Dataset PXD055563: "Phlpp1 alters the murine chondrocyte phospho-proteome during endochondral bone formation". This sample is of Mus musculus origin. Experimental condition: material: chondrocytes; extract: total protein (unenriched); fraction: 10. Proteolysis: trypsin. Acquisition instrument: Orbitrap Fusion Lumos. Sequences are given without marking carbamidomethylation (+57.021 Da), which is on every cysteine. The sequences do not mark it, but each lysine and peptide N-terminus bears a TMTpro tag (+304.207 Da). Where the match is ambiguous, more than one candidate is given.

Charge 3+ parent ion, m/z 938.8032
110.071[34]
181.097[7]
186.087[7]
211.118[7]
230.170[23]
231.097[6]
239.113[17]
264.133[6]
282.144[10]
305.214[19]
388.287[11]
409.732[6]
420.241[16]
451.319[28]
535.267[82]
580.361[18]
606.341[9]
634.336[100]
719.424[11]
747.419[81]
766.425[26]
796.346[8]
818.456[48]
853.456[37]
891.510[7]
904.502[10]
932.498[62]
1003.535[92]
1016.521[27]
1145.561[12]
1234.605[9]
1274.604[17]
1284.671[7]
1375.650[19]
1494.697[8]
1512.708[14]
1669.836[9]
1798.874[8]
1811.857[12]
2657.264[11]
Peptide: DDVIANAPTTHTEEYSGEEK
Confidence: 99%
Calculated monoisotopic mass: 2813.3852 Da
Matched intensity: 90%
Bonds covered: 16 of 19
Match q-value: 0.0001
Protein: Protein arginine N-methyltransferase 5 (Prmt5, Q8CIG8)
Protein positions: 165-184
Taxon: Mus musculus
Neutral mass: 2813.388 Da
Matched peaks:
110.071[34] (imm H)
181.097[7] (none)
186.087[7] (AN internal)
211.118[7] (TH-CO internal)
230.170[23] (none)
231.097[6] (TE internal)
239.113[17] (TH internal)
264.133[6] (none)
282.144[10] (none)
305.214[19] (tag ion)
388.287[11] (none)
409.732[6] (none)
420.241[16] (b1)
451.319[28] (y1)
535.267[82] (b2)
580.361[18] (y2)
606.341[9] (a3)
634.336[100] (b3)
719.424[11] (a4)
747.419[81] (b4)
766.425[26] (y4)
796.346[8] (none)
818.456[48] (b5)
853.456[37] (y5)
891.510[7] (none)
904.502[10] (a6)
932.498[62] (b6)
1003.535[92] (b7)
1016.521[27] (y6)
1145.561[12] (y7)
1234.605[9] (none)
1274.604[17] (y8)
1284.671[7] (b10-H2O)
1375.650[19] (y9)
1494.697[8] (y10-H2O)
1512.708[14] (y10)
1669.836[9] (b13)
1798.874[8] (b14)
1811.857[12] (y13)
2657.264[11] (none)